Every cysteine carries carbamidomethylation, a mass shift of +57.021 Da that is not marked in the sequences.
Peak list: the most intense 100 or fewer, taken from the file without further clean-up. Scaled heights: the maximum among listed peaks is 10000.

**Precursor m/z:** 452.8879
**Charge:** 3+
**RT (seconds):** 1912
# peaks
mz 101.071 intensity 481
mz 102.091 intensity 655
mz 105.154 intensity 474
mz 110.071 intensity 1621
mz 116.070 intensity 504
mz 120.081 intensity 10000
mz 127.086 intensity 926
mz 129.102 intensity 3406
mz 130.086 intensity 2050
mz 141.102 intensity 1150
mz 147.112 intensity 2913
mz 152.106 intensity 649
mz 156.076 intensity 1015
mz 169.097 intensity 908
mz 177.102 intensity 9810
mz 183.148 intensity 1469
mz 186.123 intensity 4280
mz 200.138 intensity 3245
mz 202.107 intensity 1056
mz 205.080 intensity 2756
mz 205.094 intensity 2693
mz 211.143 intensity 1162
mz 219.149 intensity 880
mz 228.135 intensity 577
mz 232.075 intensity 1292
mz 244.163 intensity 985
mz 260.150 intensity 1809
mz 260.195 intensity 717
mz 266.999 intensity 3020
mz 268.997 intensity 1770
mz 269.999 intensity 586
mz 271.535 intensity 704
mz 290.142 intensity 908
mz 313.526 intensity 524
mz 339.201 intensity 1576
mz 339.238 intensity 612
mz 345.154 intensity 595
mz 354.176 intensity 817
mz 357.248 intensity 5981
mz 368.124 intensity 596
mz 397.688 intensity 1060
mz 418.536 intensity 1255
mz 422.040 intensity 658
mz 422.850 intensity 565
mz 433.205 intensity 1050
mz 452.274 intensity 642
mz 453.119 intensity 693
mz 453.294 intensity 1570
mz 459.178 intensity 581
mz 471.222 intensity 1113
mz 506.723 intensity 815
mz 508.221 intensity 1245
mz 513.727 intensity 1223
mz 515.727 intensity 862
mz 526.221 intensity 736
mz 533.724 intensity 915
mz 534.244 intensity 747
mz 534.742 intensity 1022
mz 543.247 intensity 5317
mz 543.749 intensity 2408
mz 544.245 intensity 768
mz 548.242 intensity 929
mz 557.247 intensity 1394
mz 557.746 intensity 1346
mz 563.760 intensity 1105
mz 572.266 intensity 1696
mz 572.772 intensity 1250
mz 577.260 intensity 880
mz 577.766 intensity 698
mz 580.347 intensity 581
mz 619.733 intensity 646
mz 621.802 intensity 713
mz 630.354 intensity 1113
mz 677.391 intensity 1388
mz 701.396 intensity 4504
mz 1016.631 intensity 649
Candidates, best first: {"NVLIEQSFGSPK with a calcium ion in place of two protons (+37.947 Da); the site is not settled": "50%"}
Peak identities: y1 at 147.112, y2 at 244.163, y8++ at 459.178, y9++ at 515.727, y10++ at 572.266, y11++ at 621.802, y1-H2O at 129.102, y1-NH3 at 130.086, y9-H2O++ at 506.723, y10-NH3++ at 563.760, a2 at 186.123, Imm-Q at 101.071, Imm-F at 120.081, y10++ isotope at 572.772

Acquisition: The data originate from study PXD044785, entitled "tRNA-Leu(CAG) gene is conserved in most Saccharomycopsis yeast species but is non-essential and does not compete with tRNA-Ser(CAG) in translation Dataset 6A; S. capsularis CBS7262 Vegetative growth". Sample source (organism): Saccharomycopsis capsularis. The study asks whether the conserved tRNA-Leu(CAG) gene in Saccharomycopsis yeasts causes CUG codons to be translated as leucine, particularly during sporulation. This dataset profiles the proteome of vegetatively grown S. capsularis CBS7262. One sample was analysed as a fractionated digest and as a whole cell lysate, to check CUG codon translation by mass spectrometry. Sample conditions: strain: CBS7262; material: cells; time: vegetative growth, 3 days; medium: YPD agar. Protein cleavage by trypsin. The peptide ions were fragmented by HCD; the mass spectrometer was Q Exactive.